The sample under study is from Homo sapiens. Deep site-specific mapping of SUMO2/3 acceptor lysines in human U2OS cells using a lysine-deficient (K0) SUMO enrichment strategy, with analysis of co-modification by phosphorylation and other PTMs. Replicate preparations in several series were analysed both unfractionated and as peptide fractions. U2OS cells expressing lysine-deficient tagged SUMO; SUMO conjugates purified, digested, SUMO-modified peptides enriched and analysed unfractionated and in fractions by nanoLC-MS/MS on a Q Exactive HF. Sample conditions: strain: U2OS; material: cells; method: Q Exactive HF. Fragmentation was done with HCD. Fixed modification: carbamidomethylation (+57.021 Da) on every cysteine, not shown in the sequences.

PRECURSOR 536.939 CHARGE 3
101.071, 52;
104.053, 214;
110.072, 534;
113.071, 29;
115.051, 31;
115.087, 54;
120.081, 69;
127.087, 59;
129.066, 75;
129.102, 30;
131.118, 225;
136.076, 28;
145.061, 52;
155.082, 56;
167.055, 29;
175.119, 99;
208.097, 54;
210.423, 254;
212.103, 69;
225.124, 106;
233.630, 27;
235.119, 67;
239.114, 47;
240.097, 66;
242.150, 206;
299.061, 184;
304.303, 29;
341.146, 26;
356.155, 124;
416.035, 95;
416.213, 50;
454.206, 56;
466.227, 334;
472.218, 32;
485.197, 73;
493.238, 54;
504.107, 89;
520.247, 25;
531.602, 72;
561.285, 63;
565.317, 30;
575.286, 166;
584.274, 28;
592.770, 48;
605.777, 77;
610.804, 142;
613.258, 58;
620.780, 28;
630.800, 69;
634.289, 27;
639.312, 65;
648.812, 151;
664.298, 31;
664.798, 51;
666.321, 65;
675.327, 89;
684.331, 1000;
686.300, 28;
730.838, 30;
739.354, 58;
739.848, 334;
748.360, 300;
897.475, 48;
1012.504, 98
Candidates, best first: {"LQALRGEEVQEHAE": "99%"}
Mods: none; Share of listed intensity explained: 46%; Backbone bonds with an ion: 7 of 13; Stretches of unproven order: L4-E8, H12-E14
Marked peaks:
356.155 → y3
485.197 → y4
613.258 → y5
648.812 → y11 2+
684.331 → y12 2+
748.360 → y13 2+
242.150 → b2
897.475 → b8
675.327 → y12-H2O 2+
739.354 → y13-H2O 2+
739.848 → y13-NH3 2+
225.124 → b2-NH3
472.218 → RGEE internal
101.071 → imm(Q)
110.072 → imm(H)